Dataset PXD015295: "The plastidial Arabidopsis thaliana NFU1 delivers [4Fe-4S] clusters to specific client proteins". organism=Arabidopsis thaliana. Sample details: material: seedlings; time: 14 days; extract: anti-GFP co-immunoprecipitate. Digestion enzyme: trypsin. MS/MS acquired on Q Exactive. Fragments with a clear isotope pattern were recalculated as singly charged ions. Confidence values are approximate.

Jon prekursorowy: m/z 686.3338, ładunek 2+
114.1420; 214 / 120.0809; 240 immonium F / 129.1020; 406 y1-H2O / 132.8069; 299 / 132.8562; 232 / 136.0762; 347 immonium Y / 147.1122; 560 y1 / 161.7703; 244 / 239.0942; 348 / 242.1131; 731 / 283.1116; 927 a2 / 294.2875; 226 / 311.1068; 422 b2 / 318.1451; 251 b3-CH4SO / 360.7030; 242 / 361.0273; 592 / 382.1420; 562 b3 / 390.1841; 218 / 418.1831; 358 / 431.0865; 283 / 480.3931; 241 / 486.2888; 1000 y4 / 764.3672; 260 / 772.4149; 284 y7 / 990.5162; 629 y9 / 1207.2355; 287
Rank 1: M[Oxidation]YAAFTGQPLEK
Confidence: 0.90
PTMs: oxidation on M1 | Calculated monoisotopic mass: 1370.6540 Da | Explained intensity: 54% | Cleavages seen: 5 of 11 | Neutral mass: 1370.653 Da | Stretches of unproven order: M1-Y2, A4-F5, T6-Q8, P9-E11